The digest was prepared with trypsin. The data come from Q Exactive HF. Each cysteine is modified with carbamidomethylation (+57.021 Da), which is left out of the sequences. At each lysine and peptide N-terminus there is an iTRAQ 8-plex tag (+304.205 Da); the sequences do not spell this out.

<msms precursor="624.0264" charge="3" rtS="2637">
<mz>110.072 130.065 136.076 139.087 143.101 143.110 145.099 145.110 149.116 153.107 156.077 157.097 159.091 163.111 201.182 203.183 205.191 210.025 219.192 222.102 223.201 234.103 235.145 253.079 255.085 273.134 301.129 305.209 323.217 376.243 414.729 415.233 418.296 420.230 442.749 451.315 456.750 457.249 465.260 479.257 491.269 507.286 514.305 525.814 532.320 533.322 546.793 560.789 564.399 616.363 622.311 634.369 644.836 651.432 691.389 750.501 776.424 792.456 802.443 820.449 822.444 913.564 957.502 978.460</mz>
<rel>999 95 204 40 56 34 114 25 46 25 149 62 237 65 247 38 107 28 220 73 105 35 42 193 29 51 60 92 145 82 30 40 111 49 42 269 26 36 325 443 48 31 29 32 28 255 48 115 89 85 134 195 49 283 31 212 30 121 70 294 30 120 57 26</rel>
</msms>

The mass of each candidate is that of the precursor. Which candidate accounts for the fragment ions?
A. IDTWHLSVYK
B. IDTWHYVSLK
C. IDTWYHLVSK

Option B, IDTWHYVSLK.

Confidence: secure, 99%
Peak annotations: y1 = 451.315 | y2 = 564.399 | y3 = 651.432 | y4 = 750.501 | y5 = 913.564 | y6++ = 525.814 | b1 = 418.296 | b2 = 533.322 | b3 = 634.369 | b4 = 820.449 | b5 = 957.502 | b5++ = 479.257 | b6++ = 560.789 | b3-H2O = 616.363 | b4-H2O = 802.443 | b8-H2O++ = 644.836 | a4 = 792.456 | internal HY-CO = 273.134 | internal HY = 301.129 | imm(H) = 110.072 | imm(Y) = 136.076 | imm(W) = 159.091